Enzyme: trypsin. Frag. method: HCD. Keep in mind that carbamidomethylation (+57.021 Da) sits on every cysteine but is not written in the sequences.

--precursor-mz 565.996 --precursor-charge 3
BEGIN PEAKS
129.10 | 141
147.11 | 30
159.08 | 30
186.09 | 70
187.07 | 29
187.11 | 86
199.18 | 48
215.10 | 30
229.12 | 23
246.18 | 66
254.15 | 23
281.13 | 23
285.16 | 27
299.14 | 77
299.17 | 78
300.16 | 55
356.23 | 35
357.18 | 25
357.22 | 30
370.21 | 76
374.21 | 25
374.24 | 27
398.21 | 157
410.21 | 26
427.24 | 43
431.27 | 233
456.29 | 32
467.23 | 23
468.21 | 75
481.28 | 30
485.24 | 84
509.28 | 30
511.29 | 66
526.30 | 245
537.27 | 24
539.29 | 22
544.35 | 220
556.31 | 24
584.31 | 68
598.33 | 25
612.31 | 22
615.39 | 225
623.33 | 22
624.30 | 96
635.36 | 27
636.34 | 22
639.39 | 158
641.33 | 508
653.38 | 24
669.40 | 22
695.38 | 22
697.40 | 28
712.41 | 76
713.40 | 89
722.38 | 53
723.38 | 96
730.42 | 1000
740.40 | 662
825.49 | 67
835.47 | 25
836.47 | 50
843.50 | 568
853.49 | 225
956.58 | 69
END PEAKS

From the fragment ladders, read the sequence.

Precursor m/z = 565.996, charge = 3+, neutral mass = 1694.966 Da.

The y ladder begins at 19.018 (water plus a proton) and is read from the C-terminus:
y1 147.11: +128.09 = K
y2 246.18: +99.07 = V
y3 374.24: +128.06 = Q
y4 431.27: +57.03 = G
y5 544.35: +113.08 = L/I
y6 615.39: +71.04 = A
y7 730.42: +115.03 = possibly D
y8 843.50: +113.08 = L/I
y9 956.58: +113.08 = L/I
Whole peptide (MH+) minus the last y ion: 739.39 = residues not identified by this step

b ladder (N-terminus first), start = proton (1.007):
b2 215.10: +214.09 = possibly D + V
b(n) 641.33: +426.23 = residues not identified by this step
b(n) 740.40: +99.07 = V
b(n) 853.49: +113.09 = L/I

These steps get as far as (214.09 Da)(426.23 Da)VLL(115.03 Da)ALGQVK, leaving the gaps open. L is written for L/I.

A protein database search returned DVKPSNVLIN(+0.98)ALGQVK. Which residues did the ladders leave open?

DV weighs 214.095, for the gap of 214.09.
KPSN weighs 426.223, for the gap of 426.23.
N(+0.98) weighs 115.027, for the gap of 115.03.
Whole peptide: calculated 1694.957 Da, measured 1694.966.

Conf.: confident
Assignments:
y1	147.11
y2	246.18
y3	374.24
y4	431.27
y5	544.35
y6	615.39
y7	730.42
y8	843.50
y9	956.58
b2	215.10
b6	641.33
b7	740.40
b8	853.49
y1-H2O	129.10
y3-H2O	356.23
y3-NH3	357.22
y7-NH3	713.40
b5-H2O	509.28
b6-H2O	623.33
b6-NH3	624.30
b7-H2O	722.38
b7-NH3	723.38
b8-H2O	835.47
b8-NH3	836.47
a2	187.11
a7	712.41
a8	825.49
int. N(+0.98)A-CO	159.08
int. GQ	186.09
int. N(+0.98)A	187.07
int. IN(+0.98)	229.12
int. PSN-H2O	281.13
int. GQV	285.16
int. PSN	299.14
int. LGQ	299.17
int. IN(+0.98)A	300.16
int. N(+0.98)ALG	357.18
int. ALGQ	370.21
int. PSNV	398.21
int. KPSN	427.24
int. PSNVL	511.29